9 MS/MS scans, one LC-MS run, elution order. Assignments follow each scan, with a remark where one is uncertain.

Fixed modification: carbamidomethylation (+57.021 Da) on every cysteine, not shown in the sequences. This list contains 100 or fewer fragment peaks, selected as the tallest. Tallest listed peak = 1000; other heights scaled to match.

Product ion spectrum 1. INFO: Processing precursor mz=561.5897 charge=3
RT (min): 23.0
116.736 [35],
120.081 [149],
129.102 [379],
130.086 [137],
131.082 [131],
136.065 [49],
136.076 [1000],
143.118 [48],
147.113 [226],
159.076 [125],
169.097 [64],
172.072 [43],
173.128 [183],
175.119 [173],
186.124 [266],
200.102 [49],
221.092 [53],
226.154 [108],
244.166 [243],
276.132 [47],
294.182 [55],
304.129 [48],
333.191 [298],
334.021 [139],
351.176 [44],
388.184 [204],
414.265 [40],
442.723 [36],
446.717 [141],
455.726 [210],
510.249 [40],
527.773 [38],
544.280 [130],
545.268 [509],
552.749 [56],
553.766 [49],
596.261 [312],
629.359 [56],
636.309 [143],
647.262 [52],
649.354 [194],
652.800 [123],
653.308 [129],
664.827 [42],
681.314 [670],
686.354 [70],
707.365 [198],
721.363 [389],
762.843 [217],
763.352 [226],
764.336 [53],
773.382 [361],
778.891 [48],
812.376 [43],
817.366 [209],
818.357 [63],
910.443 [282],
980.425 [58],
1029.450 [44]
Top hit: GTYGLSCQRDPN(deam)TGR - 85% or GTYGLSCQ(deam)RDPNTGR - 15%
These differ only in where the modification sits.
Mods: deamidation on N12 | Residues the ladder does not order: G1-T2, C7-D10, P11-N12, T13-G14
Ions assigned under the best match: 131.082 is a_2; 136.076 is imm Y; 159.076 is b_2; 175.119 is y_1; 304.129 is b_3-H2O; 333.191 is y_3; 545.268 is y_5; 552.749 is y_9²⁺; 596.261 is y_10²⁺; 652.800 is y_11²⁺; 681.314 is y_12²⁺; 762.843 is y_13²⁺; 763.352 is y_13²⁺ isotope

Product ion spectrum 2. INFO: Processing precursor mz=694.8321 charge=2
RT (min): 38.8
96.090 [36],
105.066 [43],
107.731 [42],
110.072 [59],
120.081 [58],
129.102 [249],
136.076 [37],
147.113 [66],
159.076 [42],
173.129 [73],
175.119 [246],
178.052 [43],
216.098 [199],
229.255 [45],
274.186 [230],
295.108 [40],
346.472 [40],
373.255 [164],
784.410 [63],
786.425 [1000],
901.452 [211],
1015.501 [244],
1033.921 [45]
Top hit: GTSQNDPNW(ox)VVR - 70% or GTSQNDP(ox)NWVVR - 5%
These differ only in where the modification sits.
Ions assigned under the best match: 159.076 is b_2; 175.119 is y_1; 216.098 is int. SQ; 274.186 is y_2; 373.255 is y_3; 786.425 is y_6; 901.452 is y_7; 1015.501 is y_8

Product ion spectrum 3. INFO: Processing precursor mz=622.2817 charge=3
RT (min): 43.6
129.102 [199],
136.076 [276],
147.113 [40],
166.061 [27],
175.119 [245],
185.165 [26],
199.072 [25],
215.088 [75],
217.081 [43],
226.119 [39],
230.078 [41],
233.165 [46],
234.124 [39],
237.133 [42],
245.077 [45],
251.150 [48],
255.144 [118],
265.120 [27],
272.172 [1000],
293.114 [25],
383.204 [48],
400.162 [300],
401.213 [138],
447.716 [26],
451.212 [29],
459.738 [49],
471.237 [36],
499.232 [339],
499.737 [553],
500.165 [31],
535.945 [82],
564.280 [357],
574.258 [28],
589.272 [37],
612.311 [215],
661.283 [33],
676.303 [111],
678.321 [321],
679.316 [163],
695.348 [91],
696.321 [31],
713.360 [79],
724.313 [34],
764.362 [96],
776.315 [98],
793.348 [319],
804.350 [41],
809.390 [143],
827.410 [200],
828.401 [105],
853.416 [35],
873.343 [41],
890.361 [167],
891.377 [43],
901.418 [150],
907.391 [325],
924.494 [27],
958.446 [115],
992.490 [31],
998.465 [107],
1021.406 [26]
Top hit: FDHVITNMNN(deam)NYEPR - 60% or FDHVITNMNNN(deam)YEPR - 30%
These differ only in where the modification sits.
Ions assigned under the best match: 136.076 is imm Y; 175.119 is y_1; 230.078 is int. NN(deam); 237.133 is int. HV; 255.144 is y_2-NH3; 265.120 is int. YE-CO; 272.172 is y_2; 293.114 is int. YE; 383.204 is y_3-H2O; 400.162 is b_3; 401.213 is y_3; 471.237 is a_4; 499.232 is b_4; 564.280 is y_4; 612.311 is b_5; 678.321 is y_5; 695.348 is b_6-H2O; 713.360 is b_6; 776.315 is y_6-NH3; 793.348 is y_6; 809.390 is b_7-H2O; 827.410 is b_7; 890.361 is y_7-NH3; 907.391 is y_7; 958.446 is b_8; 1021.406 is y_8-NH3

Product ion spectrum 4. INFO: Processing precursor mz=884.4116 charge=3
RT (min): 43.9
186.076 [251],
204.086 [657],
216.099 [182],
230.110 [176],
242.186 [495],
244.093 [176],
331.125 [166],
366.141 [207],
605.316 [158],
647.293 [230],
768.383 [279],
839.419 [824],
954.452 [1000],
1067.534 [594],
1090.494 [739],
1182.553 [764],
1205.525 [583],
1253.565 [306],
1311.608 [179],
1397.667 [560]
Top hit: LKTQ(deam)FNNNEYSQDLDAYNTKDK with an M+1 precursor - 10% or LKTQ(deam)FNNNEYSQ(deam)DLDAYNTKDK - 10% or LKTQFNNN(deam)EYSQ(deam)DLDAYNTKDK - 10% or LKTQFN(deam)NNEYSQ(deam)DLDAYNTKDK - 10%
Ions assigned under the best match: 242.186 is b_2; 331.125 is int. SQD; 605.316 is y_5; 647.293 is y_11-NH3²⁺; 768.383 is y_6; 839.419 is y_7; 954.452 is y_8; 1067.534 is y_9; 1090.494 is b_9; 1182.553 is y_10; 1253.565 is b_10; 1397.667 is y_12

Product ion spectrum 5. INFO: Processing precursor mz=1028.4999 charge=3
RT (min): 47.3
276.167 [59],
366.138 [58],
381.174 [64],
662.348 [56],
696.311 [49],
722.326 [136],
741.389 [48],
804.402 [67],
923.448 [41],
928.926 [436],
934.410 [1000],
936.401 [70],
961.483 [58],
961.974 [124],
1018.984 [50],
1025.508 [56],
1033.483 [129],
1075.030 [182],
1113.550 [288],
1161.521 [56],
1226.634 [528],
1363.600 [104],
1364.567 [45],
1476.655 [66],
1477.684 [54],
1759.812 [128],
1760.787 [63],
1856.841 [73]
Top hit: LGREGVQ(deam)KEDIPPADLSDQVPDTESETR with an M+1 precursor - 90%
Mods: deamidation on Q7 | Residues the ladder does not order: L1-Q7, K8-D10, P13-D15, S17-D18, P21-D22, T23-E26, T27-R28
Ions assigned: 276.167 is y_2; 381.174 is int. PPAD; 662.348 is b_12²⁺; 722.326 is y_6; 741.389 is b_7; 928.926 is y_17²⁺; 934.410 is y_8; 961.483 is b_18²⁺; 1025.508 is b_19²⁺; 1033.483 is y_9; 1075.030 is b_20²⁺; 1113.550 is b_10; 1161.521 is y_10; 1226.634 is b_11; 1363.600 is y_12; 1476.655 is y_13; 1759.812 is y_16; 1856.841 is y_17

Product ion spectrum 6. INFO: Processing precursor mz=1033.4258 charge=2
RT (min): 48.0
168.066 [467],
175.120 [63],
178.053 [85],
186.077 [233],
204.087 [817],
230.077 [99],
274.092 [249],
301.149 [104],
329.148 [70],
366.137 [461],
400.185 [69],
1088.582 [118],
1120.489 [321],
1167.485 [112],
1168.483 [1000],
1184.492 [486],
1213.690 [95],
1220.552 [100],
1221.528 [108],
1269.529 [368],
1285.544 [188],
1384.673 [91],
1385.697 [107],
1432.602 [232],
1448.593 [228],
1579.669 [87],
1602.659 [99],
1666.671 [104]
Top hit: GGDVASM(ox)YTPNAQYCQ(deam)MR - 35% or GGDVASM(ox)YTPNAQ(deam)YCQMR - 30% or GGDVASM(ox)YTPN(deam)AQYCQMR - 15% or GGDVASMYTPN(deam)AQYCQM(ox)R - 5%
These differ only in where the modification sits.
Ions assigned under the best match: 175.120 is y_1; 230.077 is b_3; 301.149 is a_4; 329.148 is b_4; 400.185 is b_5; 1168.483 is y_9; 1269.529 is y_10; 1432.602 is y_11; 1666.671 is y_13

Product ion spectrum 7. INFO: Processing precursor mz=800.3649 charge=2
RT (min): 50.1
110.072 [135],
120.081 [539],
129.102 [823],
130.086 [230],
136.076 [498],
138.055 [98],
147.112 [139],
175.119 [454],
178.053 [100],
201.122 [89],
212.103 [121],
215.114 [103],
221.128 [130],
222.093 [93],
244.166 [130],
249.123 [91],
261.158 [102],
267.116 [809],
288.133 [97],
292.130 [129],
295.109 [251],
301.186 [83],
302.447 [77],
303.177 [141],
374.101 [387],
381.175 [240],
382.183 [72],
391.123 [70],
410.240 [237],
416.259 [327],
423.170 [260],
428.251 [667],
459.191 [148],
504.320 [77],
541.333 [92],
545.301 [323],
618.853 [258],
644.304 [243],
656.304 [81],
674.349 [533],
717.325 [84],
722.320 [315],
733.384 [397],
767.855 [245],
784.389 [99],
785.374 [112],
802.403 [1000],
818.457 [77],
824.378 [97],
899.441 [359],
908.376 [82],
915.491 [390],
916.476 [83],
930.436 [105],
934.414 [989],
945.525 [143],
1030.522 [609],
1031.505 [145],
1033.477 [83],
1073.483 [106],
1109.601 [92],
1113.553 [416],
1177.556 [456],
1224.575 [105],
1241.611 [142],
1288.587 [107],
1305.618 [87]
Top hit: MYQM(ox)DIQQ(deam)ELQR - 98%
Mods: oxidation on M4 and deamidation on Q8 | Residues the ladder does not order: M1-Y2
Ions assigned: 136.076 is imm Y; 175.119 is y_1; 267.116 is a_2; 292.130 is int. YQ; 295.109 is b_2; 303.177 is y_2; 416.259 is y_3; 423.170 is b_3; 545.301 is y_4; 644.304 is y_10-H2O²⁺; 674.349 is y_5; 784.389 is y_6-H2O; 785.374 is y_6-NH3; 802.403 is y_6; 908.376 is b_7-H2O; 915.491 is y_7; 1030.522 is y_8; 1113.553 is y_9-CH4SO; 1177.556 is y_9; 1241.611 is y_10-CH4SO; 1288.587 is y_10-NH3; 1305.618 is y_10

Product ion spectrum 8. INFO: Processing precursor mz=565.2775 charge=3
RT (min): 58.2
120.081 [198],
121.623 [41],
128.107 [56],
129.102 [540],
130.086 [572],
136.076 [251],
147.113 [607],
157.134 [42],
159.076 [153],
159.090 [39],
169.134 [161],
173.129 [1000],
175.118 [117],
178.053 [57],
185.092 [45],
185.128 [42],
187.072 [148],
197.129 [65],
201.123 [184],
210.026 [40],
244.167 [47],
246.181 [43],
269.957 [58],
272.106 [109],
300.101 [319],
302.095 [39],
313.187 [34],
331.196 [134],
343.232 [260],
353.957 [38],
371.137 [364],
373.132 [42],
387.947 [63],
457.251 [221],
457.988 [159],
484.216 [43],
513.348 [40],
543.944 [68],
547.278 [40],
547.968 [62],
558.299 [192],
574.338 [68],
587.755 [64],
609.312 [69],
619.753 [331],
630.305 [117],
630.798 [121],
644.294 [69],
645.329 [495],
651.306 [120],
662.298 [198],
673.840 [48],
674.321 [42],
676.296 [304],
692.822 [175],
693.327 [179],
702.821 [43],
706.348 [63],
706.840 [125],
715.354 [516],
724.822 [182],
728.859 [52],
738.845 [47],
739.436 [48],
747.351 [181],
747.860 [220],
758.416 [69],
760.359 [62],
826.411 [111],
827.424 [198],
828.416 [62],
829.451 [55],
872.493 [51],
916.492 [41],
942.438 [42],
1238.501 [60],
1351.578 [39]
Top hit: TVM(ox)VNIENPEGIPVK with a calcium ion in place of two protons (+37.947 Da) (unlocalised) - 90%
Ions assigned: 129.102 is y_1-H2O; 130.086 is y_1-NH3; 147.113 is y_1; 173.129 is a_2; 201.123 is b_2; 246.181 is y_2; 313.187 is y_6-NH3²⁺; 343.232 is y_3; 543.944 is precursor-CH4SO³⁺; 673.840 is y_12²⁺; 715.354 is y_13-CH4SO²⁺; 738.845 is y_13-NH3²⁺; 739.436 is y_7; 747.351 is y_13²⁺; 1238.501 is b_11; 1351.578 is b_12

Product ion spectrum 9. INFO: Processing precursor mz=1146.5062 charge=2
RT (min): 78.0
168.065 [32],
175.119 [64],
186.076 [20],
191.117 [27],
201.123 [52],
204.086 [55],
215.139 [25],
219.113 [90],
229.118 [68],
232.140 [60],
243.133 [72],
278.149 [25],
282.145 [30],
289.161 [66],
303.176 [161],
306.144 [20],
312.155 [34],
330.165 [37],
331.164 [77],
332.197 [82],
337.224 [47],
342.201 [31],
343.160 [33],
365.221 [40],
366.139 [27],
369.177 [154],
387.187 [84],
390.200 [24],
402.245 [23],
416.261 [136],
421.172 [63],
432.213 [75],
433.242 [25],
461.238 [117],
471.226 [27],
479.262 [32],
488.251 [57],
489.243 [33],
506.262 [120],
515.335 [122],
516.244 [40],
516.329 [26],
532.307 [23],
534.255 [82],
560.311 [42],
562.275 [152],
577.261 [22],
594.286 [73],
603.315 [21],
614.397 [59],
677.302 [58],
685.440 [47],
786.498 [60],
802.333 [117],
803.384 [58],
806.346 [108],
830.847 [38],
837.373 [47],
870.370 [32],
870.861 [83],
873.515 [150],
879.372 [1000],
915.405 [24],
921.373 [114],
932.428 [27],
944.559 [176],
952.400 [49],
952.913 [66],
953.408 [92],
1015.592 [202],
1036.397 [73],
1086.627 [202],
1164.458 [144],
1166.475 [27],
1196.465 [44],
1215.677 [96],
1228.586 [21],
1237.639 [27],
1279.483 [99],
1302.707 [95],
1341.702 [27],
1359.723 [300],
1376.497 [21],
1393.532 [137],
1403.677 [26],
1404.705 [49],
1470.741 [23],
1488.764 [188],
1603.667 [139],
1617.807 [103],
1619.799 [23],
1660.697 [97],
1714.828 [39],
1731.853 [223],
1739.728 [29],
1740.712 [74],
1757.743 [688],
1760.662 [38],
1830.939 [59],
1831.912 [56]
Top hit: DLTGFPGPLNDQDN(deam)EDCINR with an M+1 precursor - 90%
Mods: deamidation on N14 | Residues the ladder does not order: D1-L2, P8-L9
Ions assigned: 175.119 is y_1; 201.123 is a_2; 215.139 is int. LT; 229.118 is b_2; 289.161 is y_2; 306.144 is int. TGF; 312.155 is b_3-H2O; 330.165 is b_3; 343.160 is int. LND; 365.221 is int. PGPL; 369.177 is b_4-H2O; 387.187 is b_4; 402.245 is y_3; 479.262 is int. PGPLN; 506.262 is a_5; 516.244 is b_5-H2O; 534.255 is b_5; 562.275 is y_4; 594.286 is int. PGPLND; 677.302 is y_5; 802.333 is y_13²⁺; 806.346 is y_6; 830.847 is y_14²⁺; 870.370 is y_15-H2O²⁺; 870.861 is y_15-NH3²⁺; 879.372 is y_15²⁺; 921.373 is y_7; 952.913 is y_16²⁺; 953.408 is y_16²⁺ isotope; 1036.397 is y_8; 1164.458 is y_9; 1279.483 is y_10; 1376.497 is y_11-NH3; 1393.532 is y_11; 1603.667 is y_13; 1660.697 is y_14; 1739.728 is y_15-H2O; 1740.712 is y_15-NH3; 1757.743 is y_15

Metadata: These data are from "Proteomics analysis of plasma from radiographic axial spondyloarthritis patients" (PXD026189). organism=Homo sapiens. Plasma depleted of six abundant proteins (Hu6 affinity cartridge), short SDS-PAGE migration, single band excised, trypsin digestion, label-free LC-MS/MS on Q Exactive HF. Conditions of this sample: material: depleted plasma; treatment: adalimumab; clinical group: axial spondyloarthritis, non-responder. Cleavage enzyme: trypsin. Measurements were performed with Q Exactive HF as the instrument.